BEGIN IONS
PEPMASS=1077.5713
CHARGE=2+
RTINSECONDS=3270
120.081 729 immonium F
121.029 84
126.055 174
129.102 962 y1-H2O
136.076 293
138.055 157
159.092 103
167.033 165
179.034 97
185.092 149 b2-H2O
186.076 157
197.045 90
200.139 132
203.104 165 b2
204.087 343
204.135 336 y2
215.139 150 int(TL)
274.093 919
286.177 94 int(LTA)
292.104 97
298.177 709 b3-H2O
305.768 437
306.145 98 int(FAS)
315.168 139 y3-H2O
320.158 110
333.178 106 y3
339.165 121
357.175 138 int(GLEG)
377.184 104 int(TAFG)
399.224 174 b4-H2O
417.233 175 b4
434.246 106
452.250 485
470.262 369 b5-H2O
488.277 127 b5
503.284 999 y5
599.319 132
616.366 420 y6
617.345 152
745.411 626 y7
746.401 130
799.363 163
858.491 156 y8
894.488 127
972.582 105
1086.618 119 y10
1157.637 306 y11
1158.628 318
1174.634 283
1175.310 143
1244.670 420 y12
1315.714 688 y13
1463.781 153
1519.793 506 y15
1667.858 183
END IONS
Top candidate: TTLTAFGFASADLIEIGLEGK
Assignment confidence: confident, 99%
Modified residues: none | Chemical formula: C98H156N22O32 | Theoretical neutral mass: 2153.1256 Da | Mass error: +1.1 ppm | Backbone bonds with an ion: 14 of 20 | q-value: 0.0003 | From protein: Apolipoprotein B-100 (APOB, P04114) | Species: Homo sapiens | Measured neutral mass: 2153.128 Da | Order not fixed by the main ion series: L3-T4, G7-F8, D12-L13, G17-L18, G20-K21

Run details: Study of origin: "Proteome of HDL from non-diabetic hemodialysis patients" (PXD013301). The specimen is from Homo sapiens. Protein digestion was performed with trypsin. The instrument used was Q Exactive.